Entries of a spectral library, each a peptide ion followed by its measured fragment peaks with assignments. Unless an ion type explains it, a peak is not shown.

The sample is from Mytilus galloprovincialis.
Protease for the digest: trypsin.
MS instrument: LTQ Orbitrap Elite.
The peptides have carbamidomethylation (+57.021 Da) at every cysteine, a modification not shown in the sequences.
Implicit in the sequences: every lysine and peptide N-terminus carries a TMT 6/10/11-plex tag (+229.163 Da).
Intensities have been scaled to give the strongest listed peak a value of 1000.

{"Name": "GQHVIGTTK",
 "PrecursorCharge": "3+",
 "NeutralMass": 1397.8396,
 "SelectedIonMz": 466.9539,
 "Mz": [847.547,748.477,730.462,651.380,635.393,623.382,617.381,578.371,552.309,535.282,524.314,477.324,415.250,387.256,376.276,287.191,276.659,230.170,110.071],
 "intensity": [30,372,23,75,656,33,56,146,928,12,439,184,1000,239,219,106,55,372,737],
 "annotation": ["y6","y5","y5-H2O","b4","y4","a4","y4-H2O","y3","b3","b3-NH3","a3","y2","b2","a2","y1","b1","b3 2+","tag ion","imm. H"]}
Chance of being right: 0.99

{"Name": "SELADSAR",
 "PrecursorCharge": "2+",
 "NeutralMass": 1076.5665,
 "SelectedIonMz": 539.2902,
 "Mz": [832.422,814.407,804.426,761.379,745.393,632.335,630.367,559.328,531.336,446.244,418.251,333.188,317.203,316.163,251.613,246.155,230.170,229.130,175.119,158.092,112.087],
 "intensity": [229,156,133,137,1000,283,225,308,126,504,115,720,167,108,52,72,997,132,588,242,107],
 "annotation": ["b6","b6-H2O","a6","y7","b5","y6","b4","b3","a3","b2","a2","y3","b1","y3-NH3","y5-NH3 2+","y2","tag ion","y2-NH3","y1","y1-NH3","imm. R-NH3"]}
Chance of being right: 0.99

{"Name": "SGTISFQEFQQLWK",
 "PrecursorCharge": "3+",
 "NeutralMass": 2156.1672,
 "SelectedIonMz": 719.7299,
 "Mz": [1079.555,950.517,822.452,804.443,803.496,794.458,675.438,675.386,657.378,588.355,562.354,560.361,475.273,376.275,317.201,276.134,230.170,159.091,120.080,102.055,101.070],
 "intensity": [391,483,394,104,240,139,314,943,381,457,789,100,259,355,55,133,492,99,1000,49,251],
 "annotation": ["b8","b7","b6","b6-H2O","y4","a6","y3","b5","b5-H2O","b4","y2","a4","b3","y1","b1","int. FQ","tag ion","imm. W","imm. F","imm. E","imm. Q"]}
Chance of being right: 0.99